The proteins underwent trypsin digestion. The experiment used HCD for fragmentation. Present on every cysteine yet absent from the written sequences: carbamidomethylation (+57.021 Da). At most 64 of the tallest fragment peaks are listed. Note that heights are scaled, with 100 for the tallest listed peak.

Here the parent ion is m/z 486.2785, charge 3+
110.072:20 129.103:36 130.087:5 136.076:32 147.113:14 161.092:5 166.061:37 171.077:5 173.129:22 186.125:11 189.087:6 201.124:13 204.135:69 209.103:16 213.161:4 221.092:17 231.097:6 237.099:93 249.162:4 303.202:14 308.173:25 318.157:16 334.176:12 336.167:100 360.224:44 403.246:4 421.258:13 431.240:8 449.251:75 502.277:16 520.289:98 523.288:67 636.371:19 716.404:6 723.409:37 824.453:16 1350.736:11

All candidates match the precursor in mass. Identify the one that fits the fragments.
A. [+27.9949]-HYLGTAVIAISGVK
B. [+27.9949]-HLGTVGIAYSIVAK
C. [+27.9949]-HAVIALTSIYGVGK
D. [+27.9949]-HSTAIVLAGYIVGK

C
The number of matched b and y ions is 4 for A, 3 for B, 13 for C and 5 for D.

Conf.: fairly high
Ion assignments:
110.072 → immonium H
129.103 → y1-H2O
130.087 → y1-NH3
136.076 → immonium Y
147.113 → y1
161.092 → int(TS-CO)
166.061 → b1
171.077 → int(TS-H2O)
173.129 → int(SI-CO)
186.125 → y2-H2O
189.087 → int(TS)
201.124 → int(SI)
204.135 → y2
209.103 → a2
213.161 → int(VI)
221.092 → int(YG)
237.099 → b2
303.202 → y3
308.173 → a3
318.157 → b3-H2O
334.176 → int(IYG)
336.167 → b3
360.224 → y4
421.258 → a4
431.240 → b4-H2O
449.251 → b4
502.277 → b5-H2O
520.289 → b5
523.288 → y5
636.371 → y6
716.404 → b7-H2O
723.409 → y7
824.453 → y8